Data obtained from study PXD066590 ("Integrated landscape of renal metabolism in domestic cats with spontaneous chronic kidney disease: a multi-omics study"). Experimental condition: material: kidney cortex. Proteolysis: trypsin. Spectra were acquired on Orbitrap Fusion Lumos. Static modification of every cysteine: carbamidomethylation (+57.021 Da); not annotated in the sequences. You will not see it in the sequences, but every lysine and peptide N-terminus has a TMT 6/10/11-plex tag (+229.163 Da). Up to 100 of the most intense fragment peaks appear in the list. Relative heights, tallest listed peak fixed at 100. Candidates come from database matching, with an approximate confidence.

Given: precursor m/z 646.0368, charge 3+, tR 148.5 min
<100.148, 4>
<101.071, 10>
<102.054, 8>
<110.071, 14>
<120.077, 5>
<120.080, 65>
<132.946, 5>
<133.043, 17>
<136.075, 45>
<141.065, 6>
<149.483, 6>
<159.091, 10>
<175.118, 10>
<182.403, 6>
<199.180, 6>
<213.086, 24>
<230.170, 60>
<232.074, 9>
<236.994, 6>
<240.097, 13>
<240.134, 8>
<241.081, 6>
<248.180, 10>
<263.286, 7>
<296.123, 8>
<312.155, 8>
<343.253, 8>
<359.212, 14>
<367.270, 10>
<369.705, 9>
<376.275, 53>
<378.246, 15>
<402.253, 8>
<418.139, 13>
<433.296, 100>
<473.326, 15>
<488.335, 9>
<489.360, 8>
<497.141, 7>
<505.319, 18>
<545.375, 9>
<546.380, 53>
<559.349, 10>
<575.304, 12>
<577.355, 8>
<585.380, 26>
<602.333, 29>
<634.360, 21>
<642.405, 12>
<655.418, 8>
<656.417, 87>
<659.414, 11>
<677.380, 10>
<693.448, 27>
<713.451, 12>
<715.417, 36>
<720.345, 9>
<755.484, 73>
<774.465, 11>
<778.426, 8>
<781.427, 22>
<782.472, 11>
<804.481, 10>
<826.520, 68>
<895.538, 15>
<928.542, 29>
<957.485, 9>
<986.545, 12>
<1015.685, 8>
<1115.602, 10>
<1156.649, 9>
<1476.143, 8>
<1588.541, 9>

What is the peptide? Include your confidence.
ELLAVACEQFLGK
Chance of being right: 0.99
Other candidates: none

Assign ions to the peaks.
101.071	immonium Q
102.054	immonium E
120.080	immonium F
133.043	immonium C(cam)
230.170	intact tag
232.074	int. AC
359.212	b1
376.275	y1
418.139	int. CEQ
433.296	y2
546.380	y3
585.380	b3
656.417	b4
693.448	y4
755.484	b5
804.481	y5-NH3
826.520	b6
986.545	b7
1115.602	b8

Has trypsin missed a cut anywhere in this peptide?
No missed sites.

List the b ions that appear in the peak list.
b1, b3, b4, b5, b6, b7 and b8.